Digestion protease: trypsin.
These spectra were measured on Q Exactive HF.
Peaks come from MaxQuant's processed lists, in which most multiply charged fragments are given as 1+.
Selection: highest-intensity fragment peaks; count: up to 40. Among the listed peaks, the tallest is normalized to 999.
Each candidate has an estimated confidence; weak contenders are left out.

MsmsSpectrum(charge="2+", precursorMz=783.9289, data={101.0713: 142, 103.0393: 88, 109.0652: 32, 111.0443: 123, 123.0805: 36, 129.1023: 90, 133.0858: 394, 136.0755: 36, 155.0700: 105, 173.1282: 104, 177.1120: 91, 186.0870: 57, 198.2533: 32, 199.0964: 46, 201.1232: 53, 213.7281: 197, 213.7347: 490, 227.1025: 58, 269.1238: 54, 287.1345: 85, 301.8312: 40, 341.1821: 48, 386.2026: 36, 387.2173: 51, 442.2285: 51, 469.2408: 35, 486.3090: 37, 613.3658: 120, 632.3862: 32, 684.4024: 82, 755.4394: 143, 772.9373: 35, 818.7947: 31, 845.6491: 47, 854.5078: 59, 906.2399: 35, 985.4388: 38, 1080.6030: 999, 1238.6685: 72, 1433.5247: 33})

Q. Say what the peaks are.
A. 613.3658 y5+; 684.4024 y6+; 755.4394 y7+; 854.5078 y8+; 1080.6030 y10+; 1238.6685 y12+; 201.1232 b2+; 386.2026 b4+; 469.2408 b5-H2O+; 173.1282 a2+; 269.1238 int(QGT-H2O); 287.1345 int(QGT); 101.0713 imm(Q)

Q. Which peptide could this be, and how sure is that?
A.
1) SLQGTPEVAAPELVR [0.99]